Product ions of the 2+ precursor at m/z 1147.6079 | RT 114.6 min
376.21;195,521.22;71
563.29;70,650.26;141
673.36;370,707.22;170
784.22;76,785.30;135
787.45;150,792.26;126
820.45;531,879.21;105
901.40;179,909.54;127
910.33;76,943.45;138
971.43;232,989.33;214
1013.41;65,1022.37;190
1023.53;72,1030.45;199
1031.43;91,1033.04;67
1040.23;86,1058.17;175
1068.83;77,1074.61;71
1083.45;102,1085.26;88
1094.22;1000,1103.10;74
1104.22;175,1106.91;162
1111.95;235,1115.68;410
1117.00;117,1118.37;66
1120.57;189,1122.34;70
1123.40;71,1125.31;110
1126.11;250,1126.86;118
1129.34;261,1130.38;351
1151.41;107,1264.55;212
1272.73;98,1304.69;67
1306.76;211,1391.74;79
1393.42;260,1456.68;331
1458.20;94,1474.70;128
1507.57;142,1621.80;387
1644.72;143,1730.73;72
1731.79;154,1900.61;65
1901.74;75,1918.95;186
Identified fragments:
820.45  b6
1621.80  b12
673.36  y4
1393.42  b10
1264.55  b9
1030.45  y7
376.21  y1
1022.37  b7
1918.95  b15
901.40  y6
707.22  b5
787.45  y5
1644.72  y12
1507.57  b11
650.26  b4
785.30  y11-H2O(2+)
1474.70  y10
792.26  a6
1151.41  b8
1272.73  y9
1031.43  y7 13C
1023.53  b7 13C
1123.40  a8
521.22  b3
563.29  y8-H2O(2+)
1013.41  y7-NH3
Interpretation: (+229.16)-GFSEGLW(+15.99)EIENNPTVK(+229.16) (90%)
PTMs: a TMT 6/10/11-plex tag on the N-terminus, oxidation on W7 and a TMT 6/10/11-plex tag on K16; Calculated mass: 2293.1996 Da; Bond coverage: 11 of 15; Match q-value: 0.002; Organism: Mus musculus; Order not shown by the fragments: G1-S3, P13-V15

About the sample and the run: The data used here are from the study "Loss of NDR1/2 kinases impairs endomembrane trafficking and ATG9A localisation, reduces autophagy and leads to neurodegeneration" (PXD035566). The sample derives from Mus musculus. Sample details: strain: C57BL/6J background; material: hippocampus; time: postnatal day 20; extract: total proteome (phospho-enrichment flow-through), high-pH reversed-phase fraction; tmt mix: 5 control and 5 Ndr1/2 double knockout hippocampi; fraction: high-pH fraction 4. Peptides were produced with trypsin as the protease. Spectra were acquired by CID fragmentation; the instrument was Orbitrap Eclipse. Fragment masses are of low resolution, good to about 0.5 m/z.